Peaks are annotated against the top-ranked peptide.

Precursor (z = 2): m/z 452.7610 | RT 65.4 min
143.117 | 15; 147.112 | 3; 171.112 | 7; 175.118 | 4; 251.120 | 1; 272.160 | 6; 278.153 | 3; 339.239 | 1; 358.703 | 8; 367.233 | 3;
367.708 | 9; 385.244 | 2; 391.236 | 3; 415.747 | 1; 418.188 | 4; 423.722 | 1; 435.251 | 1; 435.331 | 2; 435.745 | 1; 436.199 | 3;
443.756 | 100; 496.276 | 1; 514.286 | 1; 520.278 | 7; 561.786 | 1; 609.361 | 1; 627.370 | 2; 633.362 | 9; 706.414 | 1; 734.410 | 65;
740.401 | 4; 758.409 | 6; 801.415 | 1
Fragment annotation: 147.112: y(1) +K, 278.153: y(2) +M, 391.236: y(3) +I, 520.278: y(4) +E, 633.362: y(5) +L, 734.410: y(6) +T, 367.708: y(6)++, 171.112: b(2) +GI, 272.160: b(3) +T, 385.244: b(4) +L, 514.286: b(5) +E, 627.370: b(6) +I, 758.409: b(7) +M, 358.703: y(6)-H2O++, 367.233: b(4)-H2O, 496.276: b(5)-H2O, 609.361: b(6)-H2O, 740.401: b(7)-H2O, 143.117: a(2), 443.756: prec-H2O++
Leading candidate: GITLEIMK
Confidence: secure
Alternatives: none found
Formula: C40H73N9O12S
Monoisotopic mass: 903.5099 Da
Mass error: -2.8 ppm
Cleavages seen: 6 of 7
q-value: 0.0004
Neutral mass: 903.507 Da

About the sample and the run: Proteins were subjected to digestion with trypsin. Acquired on LTQ Orbitrap Velos with CID.